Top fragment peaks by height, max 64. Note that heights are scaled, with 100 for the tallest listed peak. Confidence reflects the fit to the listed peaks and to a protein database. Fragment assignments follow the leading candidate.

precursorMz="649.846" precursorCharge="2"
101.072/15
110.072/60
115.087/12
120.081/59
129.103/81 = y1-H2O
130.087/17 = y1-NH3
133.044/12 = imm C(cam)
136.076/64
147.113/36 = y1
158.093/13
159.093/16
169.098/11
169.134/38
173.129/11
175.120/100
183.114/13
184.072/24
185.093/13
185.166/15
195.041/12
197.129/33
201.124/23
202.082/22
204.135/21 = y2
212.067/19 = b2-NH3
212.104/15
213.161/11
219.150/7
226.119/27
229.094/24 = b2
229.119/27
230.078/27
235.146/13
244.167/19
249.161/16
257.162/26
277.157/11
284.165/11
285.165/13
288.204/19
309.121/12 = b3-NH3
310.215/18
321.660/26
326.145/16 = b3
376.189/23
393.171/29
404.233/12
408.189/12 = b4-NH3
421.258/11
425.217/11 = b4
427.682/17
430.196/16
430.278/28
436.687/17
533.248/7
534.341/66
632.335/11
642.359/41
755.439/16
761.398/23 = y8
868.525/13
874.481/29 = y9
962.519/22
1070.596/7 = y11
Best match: NNPVLIGC(+57.02)AGVGK
Posterior probability: 0.99
Organism: Neurospora crassa
Neutral mass: 1297.677 Da
Stretches of unproven order: I6-V11

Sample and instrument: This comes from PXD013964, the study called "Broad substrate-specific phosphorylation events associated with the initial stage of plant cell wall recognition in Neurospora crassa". The sample comes from Neurospora crassa. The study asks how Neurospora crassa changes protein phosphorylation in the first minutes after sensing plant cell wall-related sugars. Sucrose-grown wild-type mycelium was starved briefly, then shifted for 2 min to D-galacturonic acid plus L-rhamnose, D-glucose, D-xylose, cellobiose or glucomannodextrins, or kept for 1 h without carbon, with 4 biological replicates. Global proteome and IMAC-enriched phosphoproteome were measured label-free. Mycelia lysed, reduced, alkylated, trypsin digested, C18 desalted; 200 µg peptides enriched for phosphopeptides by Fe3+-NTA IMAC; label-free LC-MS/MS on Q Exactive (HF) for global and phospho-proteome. The sample: strain: FGSC 2489; genotype: wild type; medium: Vogel's salts, pre-grown on 2% sucrose; treatment: D-xylose; dose: 2 mM; time: 2 minute. Proteolytic enzyme: trypsin.